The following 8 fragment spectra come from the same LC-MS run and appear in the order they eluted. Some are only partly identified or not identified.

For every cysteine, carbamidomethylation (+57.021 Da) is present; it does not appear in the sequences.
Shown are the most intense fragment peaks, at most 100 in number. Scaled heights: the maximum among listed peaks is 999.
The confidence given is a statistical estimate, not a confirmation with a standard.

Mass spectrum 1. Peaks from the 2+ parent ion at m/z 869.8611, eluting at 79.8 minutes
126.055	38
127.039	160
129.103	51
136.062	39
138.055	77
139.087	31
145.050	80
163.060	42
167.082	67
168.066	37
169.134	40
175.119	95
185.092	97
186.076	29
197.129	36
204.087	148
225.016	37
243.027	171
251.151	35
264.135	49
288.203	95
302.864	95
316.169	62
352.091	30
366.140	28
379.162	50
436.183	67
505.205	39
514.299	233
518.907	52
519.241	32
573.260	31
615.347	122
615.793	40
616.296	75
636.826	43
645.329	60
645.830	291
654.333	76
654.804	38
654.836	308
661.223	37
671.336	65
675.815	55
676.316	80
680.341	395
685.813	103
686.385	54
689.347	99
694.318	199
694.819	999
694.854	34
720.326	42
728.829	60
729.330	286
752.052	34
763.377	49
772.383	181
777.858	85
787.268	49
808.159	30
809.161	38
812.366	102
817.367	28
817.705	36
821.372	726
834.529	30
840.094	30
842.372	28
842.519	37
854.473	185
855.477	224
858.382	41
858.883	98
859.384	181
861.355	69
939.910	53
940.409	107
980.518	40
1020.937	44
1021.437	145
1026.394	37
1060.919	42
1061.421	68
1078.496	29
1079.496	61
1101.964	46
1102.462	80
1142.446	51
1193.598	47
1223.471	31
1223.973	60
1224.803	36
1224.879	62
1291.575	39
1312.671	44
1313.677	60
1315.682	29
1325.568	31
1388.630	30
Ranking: {"SPS[Phospho]PPDGS[Phospho]PAATPEIR": "highly likely, 90%", "S[Phospho]PSPPDGS[Phospho]PAATPEIR": "less likely, 5%"}
The peaks do not settle the modification site.
Formula: C67H109N19O31P2; Mass error: +3.7 ppm; Bonds covered: 9 of 15
What each peak is (best match):
y1: 175.119
y2: 288.203
y4: 514.299
y5: 615.347
y6: 686.385
y8: 854.473
y10: 1078.496
y13^2: 694.318
b2: 185.092
b3: 352.091
b6: 661.223
y10-H3PO4: 980.518
y13-H3PO4^2: 645.329
y14-H3PO4^2: 728.829
b2-H2O: 167.082
b8-H3PO4: 787.268
b11-H3PO4: 1026.394

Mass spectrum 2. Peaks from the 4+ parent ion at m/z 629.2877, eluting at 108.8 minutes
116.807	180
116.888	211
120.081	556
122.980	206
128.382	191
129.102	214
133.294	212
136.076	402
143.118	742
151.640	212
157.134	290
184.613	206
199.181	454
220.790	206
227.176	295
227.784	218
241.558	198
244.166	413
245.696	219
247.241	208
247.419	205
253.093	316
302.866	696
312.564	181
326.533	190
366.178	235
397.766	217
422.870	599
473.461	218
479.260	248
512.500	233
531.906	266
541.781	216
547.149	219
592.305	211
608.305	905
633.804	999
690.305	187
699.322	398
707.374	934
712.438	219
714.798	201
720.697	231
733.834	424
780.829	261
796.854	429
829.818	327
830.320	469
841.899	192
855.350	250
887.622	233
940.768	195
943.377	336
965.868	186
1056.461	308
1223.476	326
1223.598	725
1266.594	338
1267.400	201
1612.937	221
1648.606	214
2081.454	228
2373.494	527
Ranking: {"DHIIEVVGSS[Phospho]MPLIGDHQDEDK": "more likely than not, 70%", "DHIIEVVGS[Phospho]SMPLIGDHQDEDK": "less likely, 15%"}
The peaks do not settle the modification site.
What each peak is (best match):
y8: 943.377
y9: 1056.461
y11: 1266.594
y11^2: 633.804
y11^3: 422.870
y12^2: 699.322
b2: 253.093
b3: 366.178
b4: 479.260
b5: 608.305
b6: 707.374
y1-H2O: 129.102
y13-H3PO4^2: 733.834

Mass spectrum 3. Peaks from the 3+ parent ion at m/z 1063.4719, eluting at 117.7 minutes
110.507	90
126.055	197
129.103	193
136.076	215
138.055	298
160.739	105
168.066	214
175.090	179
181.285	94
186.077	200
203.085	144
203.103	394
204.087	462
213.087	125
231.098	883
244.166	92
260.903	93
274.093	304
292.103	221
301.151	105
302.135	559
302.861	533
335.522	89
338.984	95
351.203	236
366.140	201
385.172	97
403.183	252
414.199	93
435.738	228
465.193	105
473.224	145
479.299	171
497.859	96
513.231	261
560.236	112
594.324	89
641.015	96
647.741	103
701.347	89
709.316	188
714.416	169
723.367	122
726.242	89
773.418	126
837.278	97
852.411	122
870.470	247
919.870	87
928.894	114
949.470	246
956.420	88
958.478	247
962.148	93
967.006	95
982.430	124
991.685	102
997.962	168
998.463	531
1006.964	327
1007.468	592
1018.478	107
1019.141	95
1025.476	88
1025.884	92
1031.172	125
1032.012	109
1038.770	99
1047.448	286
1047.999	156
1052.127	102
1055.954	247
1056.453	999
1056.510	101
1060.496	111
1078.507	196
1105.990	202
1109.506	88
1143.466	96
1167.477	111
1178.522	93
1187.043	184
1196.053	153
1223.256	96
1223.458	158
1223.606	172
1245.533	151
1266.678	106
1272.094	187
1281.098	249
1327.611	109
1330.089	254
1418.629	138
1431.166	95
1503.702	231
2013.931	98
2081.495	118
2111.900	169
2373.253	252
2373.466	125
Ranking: {"TEATQGLDYVPSAGTIS[Phospho]PTS[Phospho]SLEEDKGFK": "less likely, 30%", "TEATQGLDYVPSAGTIS[Phospho]PTSS[Phospho]LEEDKGFK": "less likely, 30%", "TEATQGLDYVPSAGTIS[Phospho]PT[Phospho]SSLEEDKGFK": "less likely, 20%"}
The peaks do not settle the modification site.
What each peak is (best match):
y3: 351.203
y4: 479.299
y5: 594.324
y6: 723.367
y7: 852.411
y12^2: 709.316
y19^2: 1055.954
b2: 231.098
b3: 302.135
b4: 403.183
b7: 701.347
b10: 1078.507
y1-H2O: 129.103
y19-H3PO4^2: 1006.964
y19-NH3^2: 1047.448
b2-H2O: 213.087
b4-H2O: 385.172
b5-H2O: 513.231
b10-H2O: 1060.496
a2: 203.103
int. ATQ: 301.151
int. QGLD: 414.199
immonium Y: 136.076
y19-H3PO4^2 isotope: 1007.468

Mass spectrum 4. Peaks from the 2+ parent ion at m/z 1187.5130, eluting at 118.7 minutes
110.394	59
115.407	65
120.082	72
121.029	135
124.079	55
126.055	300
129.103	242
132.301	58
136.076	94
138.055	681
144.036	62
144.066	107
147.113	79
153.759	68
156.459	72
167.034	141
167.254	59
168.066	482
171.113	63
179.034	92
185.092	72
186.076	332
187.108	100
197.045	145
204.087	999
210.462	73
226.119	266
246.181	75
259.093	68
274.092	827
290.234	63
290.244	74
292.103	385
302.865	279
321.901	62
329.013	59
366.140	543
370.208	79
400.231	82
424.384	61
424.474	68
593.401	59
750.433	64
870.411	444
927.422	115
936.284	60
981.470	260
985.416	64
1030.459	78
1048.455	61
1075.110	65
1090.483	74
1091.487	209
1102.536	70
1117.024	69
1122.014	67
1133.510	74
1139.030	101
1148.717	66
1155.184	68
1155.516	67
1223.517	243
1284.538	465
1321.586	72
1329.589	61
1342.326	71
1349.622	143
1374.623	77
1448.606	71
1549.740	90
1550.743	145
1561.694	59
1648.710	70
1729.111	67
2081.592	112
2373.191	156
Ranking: {"ADEPQWSLYPSDSQVS[Phospho]EEVK": "more likely than not, 80%", "ADEPQWSLYPSDS[Phospho]QVSEEVK": "less likely, 10%"}
The peaks do not settle the modification site.
What each peak is (best match):
y1: 147.113
y2: 246.181
y8: 985.416
y11: 1284.538
b8: 927.422
b9: 1090.483
y1-H2O: 129.103
y12-H3PO4: 1349.622
y14-H3PO4: 1549.740
immonium Y: 136.076
y14-H3PO4 isotope: 1550.743

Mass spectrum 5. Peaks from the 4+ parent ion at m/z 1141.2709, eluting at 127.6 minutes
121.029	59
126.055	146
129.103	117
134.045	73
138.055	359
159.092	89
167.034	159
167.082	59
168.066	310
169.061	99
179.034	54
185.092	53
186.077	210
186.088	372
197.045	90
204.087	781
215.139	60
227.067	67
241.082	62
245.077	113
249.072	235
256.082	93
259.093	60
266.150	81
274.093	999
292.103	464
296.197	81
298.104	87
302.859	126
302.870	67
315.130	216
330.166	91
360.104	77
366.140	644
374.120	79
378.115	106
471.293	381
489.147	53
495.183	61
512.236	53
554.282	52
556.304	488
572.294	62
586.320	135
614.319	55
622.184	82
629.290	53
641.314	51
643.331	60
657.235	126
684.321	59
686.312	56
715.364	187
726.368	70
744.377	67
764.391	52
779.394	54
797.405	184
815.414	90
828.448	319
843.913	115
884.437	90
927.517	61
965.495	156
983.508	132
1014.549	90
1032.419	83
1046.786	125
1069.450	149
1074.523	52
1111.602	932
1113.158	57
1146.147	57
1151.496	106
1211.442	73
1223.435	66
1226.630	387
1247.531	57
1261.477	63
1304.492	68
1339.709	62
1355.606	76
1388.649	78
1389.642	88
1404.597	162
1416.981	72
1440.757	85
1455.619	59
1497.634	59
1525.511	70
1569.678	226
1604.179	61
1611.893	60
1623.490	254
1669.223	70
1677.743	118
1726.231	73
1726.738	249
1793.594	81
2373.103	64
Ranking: {"GQEPNDTNQYLKPPSRPS[Phospho]PDSSESDWETLDPSVLEDPNLK": "about even, 45%", "GQEPNDTNQY[Phospho]LKPPSRPSPDSSESDWETLDPSVLEDPNLK": "less likely, 10%", "GQEPNDTNQYLKPPS[Phospho]RPSPDSSESDWETLDPSVLEDPNLK": "less likely, 10%", "GQEPNDTNQYLKPPSRPSPDS[Phospho]SESDWETLDPSVLEDPNLK": "less likely, 5%"}
The peaks do not settle the modification site.
What each peak is (best match):
y4: 471.293
y5: 586.320
y6: 715.364
y7: 828.448
y8: 927.517
y9: 1014.549
y10: 1111.602
y10^2: 556.304
y11: 1226.630
y12: 1339.709
y13: 1440.757
b2: 186.088
b3: 315.130
b12: 1388.649
b30^2: 1726.231
y1-H2O: 129.103
b2-NH3: 169.061
b3-NH3: 298.104
b12-NH3^2: 686.312
int. TLD: 330.166
int. PSVLED: 641.314
immonium W: 159.092
b12 isotope: 1389.642
b30^2 isotope: 1726.738

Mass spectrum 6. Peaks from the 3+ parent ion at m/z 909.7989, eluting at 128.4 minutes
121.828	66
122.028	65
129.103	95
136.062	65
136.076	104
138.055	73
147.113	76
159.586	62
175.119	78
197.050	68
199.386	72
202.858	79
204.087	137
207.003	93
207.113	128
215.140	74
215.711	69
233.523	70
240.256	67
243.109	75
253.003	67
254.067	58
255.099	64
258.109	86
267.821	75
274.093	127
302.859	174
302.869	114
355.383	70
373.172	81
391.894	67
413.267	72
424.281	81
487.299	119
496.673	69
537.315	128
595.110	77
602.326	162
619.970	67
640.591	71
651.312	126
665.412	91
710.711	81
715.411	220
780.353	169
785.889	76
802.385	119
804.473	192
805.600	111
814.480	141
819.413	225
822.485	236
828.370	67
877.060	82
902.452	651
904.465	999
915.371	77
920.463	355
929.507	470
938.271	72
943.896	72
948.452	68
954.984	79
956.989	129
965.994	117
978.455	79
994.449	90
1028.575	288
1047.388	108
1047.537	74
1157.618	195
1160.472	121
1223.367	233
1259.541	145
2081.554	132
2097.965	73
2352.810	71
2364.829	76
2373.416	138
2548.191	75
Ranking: {"RT[Phospho]PSLALTPPQAEQEVDVLDVNVR": "about even, 50%", "RTPS[Phospho]LALTPPQAEQEVDVLDVNVR": "less likely, 35%"}
The peaks do not settle the modification site.
What each peak is (best match):
y1: 175.119
y4: 487.299
y5: 602.326
y6: 715.411
y7: 814.480
y8: 929.507
y9: 1028.575
y10: 1157.618
y16^2: 904.465
y17^2: 954.984
b7: 819.413
b8: 920.463
b14^2: 785.889
b5-H3PO4: 537.315
b7-NH3: 802.385
b8-H3PO4: 822.485
b8-H2O: 902.452
b17-H2O^2: 948.452
int. LT: 215.140
int. EQ: 258.109
int. PPQAEQ: 651.312

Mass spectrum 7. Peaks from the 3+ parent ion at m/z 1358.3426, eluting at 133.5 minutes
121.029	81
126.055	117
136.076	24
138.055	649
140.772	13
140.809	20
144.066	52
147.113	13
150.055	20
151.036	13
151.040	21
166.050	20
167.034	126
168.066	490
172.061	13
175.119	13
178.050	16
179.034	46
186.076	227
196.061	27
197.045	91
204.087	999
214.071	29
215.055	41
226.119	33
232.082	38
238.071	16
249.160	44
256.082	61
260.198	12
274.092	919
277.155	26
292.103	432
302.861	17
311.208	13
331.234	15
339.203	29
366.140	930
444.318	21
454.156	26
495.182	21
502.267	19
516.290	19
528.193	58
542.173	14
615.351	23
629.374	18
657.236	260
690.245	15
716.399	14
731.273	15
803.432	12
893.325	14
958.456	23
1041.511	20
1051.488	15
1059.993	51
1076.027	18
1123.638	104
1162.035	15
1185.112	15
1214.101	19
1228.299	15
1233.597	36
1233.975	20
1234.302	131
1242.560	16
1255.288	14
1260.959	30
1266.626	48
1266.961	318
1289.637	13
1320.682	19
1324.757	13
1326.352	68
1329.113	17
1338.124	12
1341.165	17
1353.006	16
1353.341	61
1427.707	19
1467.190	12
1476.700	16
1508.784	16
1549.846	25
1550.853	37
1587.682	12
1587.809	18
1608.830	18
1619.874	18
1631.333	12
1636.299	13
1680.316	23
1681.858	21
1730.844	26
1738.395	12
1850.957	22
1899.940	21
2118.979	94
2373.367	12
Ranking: {"YLPGAITSPDEHILTPDSSFSKS[Phospho]PESLPGPALEDIAIK": "about even, 50%", "YLPGAITSPDEHILTPDSSFS[Phospho]KSPESLPGPALEDIAIK": "less likely, 10%", "YLPGAITSPDEHILTPDSS[Phospho]FSKSPESLPGPALEDIAIK": "less likely, 10%", "YLPGAITSPDEHILTPDS[Phospho]SFSKSPESLPGPALEDIAIK": "less likely, 10%"}
The peaks do not settle the modification site.
What each peak is (best match):
y1: 147.113
y2: 260.198
y3: 331.234
y4: 444.318
y11: 1123.638
y15: 1549.846
b2: 277.155
b5: 502.267
b6: 615.351
b7: 716.399
b8: 803.432
b15: 1608.830
b27-NH3^2: 1467.190
a2: 249.160
immonium Y: 136.076
y15 isotope: 1550.853

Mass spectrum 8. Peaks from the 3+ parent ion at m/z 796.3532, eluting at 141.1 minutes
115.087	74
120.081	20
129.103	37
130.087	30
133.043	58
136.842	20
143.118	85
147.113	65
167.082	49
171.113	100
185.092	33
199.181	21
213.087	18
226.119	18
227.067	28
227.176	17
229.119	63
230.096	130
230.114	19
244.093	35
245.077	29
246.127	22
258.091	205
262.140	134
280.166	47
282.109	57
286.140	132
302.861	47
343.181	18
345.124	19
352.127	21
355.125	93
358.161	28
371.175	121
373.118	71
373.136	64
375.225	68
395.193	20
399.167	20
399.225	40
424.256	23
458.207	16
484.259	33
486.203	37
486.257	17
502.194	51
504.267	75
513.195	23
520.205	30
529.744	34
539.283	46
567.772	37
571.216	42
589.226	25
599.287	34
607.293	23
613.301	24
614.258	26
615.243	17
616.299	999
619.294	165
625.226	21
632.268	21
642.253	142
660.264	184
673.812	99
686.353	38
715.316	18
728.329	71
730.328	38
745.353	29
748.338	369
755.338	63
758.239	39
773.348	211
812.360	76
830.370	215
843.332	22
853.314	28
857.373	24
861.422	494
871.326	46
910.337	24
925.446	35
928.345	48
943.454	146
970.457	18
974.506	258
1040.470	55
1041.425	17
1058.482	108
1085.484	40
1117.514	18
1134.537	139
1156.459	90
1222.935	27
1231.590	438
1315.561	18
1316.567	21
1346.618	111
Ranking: {"EDQFS[Phospho]ALGLDPCLLEDELDK": "almost certain, 99%"}
Formula: C99H156N23O41PS; Mass error: +3.8 ppm; Bonds covered: 17 of 19
What each peak is:
y1: 147.113
y2: 262.140
y3: 375.225
y4: 504.267
y5: 619.294
y6: 748.338
y7: 861.422
y8: 974.506
y9: 1134.537
y9^2: 567.772
y10: 1231.590
y10^2: 616.299
y11: 1346.618
y11^2: 673.812
b2: 245.077
b3: 373.136
b4: 520.205
b6: 758.239
b7: 871.326
b8: 928.345
b9: 1041.425
b10: 1156.459
y1-H2O: 129.103
y1-NH3: 130.087
y4-H2O: 486.257
y6-H2O: 730.328
y9-NH3: 1117.514
y10-H2O^2: 607.293
b2-H2O: 227.067
b3-H2O: 355.125
b4-H2O: 502.194
b5-H3PO4: 589.226
b6-H3PO4: 660.264
b7-H3PO4: 773.348
b7-H2O: 853.314
b8-H3PO4: 830.370
b8-H2O: 910.337
b9-H3PO4: 943.454
b10-H3PO4: 1058.482
b12-H3PO4: 1315.561
a7: 843.332
int. LG-CO: 143.118
int. LG: 171.113
int. DP-CO: 185.092
int. LL-CO: 199.181
int. DP: 213.087
int. LL: 227.176
int. LD: 229.119
int. PC-CO: 230.096
int. DQ: 244.093
int. PC: 258.091
int. GLD: 286.140
int. S[Phospho]AL: 352.127
int. LED: 358.161
int. PCL: 371.175
int. DPC: 373.118
int. LGLD: 399.225
int. PCLL: 484.259
int. LDPC: 486.203
int. PCLLE: 613.301
int. PCLLED: 728.329
immonium F: 120.081
immonium C(cam): 133.043
b12-H3PO4 isotope: 1316.567

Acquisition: The sample analysed here came from Homo sapiens. Proteins were cut into peptides with trypsin. Note that the data were acquired on Q Exactive HF with HCD fragmentation.